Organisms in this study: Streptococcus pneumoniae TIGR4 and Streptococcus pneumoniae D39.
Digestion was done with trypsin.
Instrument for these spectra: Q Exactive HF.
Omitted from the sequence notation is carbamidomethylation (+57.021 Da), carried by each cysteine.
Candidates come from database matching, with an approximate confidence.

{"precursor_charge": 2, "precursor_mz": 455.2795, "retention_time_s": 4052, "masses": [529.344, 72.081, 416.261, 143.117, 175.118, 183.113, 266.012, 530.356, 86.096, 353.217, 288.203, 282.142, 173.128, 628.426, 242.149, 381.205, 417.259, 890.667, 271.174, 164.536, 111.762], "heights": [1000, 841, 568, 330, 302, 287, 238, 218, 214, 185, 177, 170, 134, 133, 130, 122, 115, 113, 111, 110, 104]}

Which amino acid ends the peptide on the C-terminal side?
It is arginine (R).

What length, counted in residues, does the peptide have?
A total of 8 residues.

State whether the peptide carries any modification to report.
Yes, cyclisation to pyroglutamate on the N-terminus.

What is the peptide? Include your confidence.
1. (pyro)-QVAVLQIR [99%]

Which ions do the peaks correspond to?
ion	m/z
y1	175.118
y2	288.203
y3	416.261
y4	529.344
b3	282.142
y2-17	271.174
a2	183.113
int. LQ	242.149
imm(V)	72.081
imm(L/I)	86.096

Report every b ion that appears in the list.
b3.

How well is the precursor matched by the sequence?
The theoretical m/z is 455.2795, which gives an error of +0.1 ppm.